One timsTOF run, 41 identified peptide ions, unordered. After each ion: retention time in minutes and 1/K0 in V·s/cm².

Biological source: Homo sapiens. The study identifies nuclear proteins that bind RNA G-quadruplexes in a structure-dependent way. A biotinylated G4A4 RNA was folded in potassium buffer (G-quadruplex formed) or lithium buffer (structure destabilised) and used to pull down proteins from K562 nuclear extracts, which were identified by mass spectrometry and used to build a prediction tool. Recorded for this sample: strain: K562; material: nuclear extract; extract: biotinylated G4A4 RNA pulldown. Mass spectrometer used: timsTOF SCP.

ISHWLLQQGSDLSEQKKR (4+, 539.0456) RT 19.9 min; 1/K0 = 0.809
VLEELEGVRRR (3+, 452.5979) RT 16.6 min; 1/K0 = 0.731
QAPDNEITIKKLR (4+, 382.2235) RT 15.4 min; 1/K0 = 0.699
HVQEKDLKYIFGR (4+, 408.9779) RT 20.2 min; 1/K0 = 0.753
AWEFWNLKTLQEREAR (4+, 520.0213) RT 32.1 min; 1/K0 = 0.790
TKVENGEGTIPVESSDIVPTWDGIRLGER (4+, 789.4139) RT 32.0 min; 1/K0 = 0.994
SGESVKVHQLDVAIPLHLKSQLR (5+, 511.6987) RT 24.5 min; 1/K0 = 0.823
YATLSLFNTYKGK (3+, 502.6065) RT 28.1 min; 1/K0 = 0.815
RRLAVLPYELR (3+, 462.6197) RT 21.9 min; 1/K0 = 0.791
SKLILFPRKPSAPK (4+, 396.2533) RT 16.0 min; 1/K0 = 0.731
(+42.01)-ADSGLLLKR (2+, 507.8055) RT 23.3 min; 1/K0 = 0.857
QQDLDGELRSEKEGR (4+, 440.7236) RT 13.7 min; 1/K0 = 0.763
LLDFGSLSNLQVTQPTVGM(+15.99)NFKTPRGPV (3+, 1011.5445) RT 36.9 min; 1/K0 = 1.023
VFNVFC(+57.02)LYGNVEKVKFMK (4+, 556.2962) RT 38.1 min; 1/K0 = 0.833
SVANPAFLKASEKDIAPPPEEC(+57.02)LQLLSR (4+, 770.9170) RT 31.1 min; 1/K0 = 0.960
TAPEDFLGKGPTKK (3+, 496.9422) RT 16.6 min; 1/K0 = 0.746
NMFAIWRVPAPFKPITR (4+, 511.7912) RT 35.8 min; 1/K0 = 0.830
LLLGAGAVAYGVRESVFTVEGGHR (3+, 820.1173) RT 36.0 min; 1/K0 = 1.086
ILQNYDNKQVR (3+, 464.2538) RT 12.6 min; 1/K0 = 0.765
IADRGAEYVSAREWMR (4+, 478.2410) RT 22.1 min; 1/K0 = 0.774
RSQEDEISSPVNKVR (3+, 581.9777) RT 13.1 min; 1/K0 = 0.879
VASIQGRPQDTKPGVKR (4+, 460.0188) RT 8.4 min; 1/K0 = 0.769
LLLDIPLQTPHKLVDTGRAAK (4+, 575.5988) RT 27.4 min; 1/K0 = 0.866
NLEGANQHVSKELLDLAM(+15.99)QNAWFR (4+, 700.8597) RT 38.2 min; 1/K0 = 0.913
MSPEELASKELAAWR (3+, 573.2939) RT 37.4 min; 1/K0 = 0.837
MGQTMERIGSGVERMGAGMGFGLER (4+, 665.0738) RT 31.4 min; 1/K0 = 0.929
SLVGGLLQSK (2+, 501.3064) RT 27.3 min; 1/K0 = 0.833
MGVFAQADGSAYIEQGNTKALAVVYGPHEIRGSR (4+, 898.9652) RT 29.8 min; 1/K0 = 1.106
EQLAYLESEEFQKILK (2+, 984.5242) RT 35.4 min; 1/K0 = 1.230
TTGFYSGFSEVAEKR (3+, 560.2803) RT 24.7 min; 1/K0 = 0.868
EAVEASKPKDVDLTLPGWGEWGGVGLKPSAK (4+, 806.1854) RT 32.1 min; 1/K0 = 1.048
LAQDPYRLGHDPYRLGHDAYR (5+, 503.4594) RT 18.7 min; 1/K0 = 0.830
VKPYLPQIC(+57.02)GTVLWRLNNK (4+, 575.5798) RT 32.3 min; 1/K0 = 0.867
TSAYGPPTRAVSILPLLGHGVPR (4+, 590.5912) RT 31.6 min; 1/K0 = 0.901
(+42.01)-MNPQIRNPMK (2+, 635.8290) RT 21.4 min; 1/K0 = 0.931
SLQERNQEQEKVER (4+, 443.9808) RT 7.9 min; 1/K0 = 0.731
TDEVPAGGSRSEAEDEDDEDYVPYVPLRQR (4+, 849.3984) RT 24.8 min; 1/K0 = 0.980
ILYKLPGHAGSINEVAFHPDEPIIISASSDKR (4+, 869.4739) RT 28.3 min; 1/K0 = 1.082
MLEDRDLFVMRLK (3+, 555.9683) RT 29.0 min; 1/K0 = 0.818
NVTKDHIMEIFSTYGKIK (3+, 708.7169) RT 30.5 min; 1/K0 = 0.967
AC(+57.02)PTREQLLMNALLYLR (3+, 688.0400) RT 41.9 min; 1/K0 = 0.834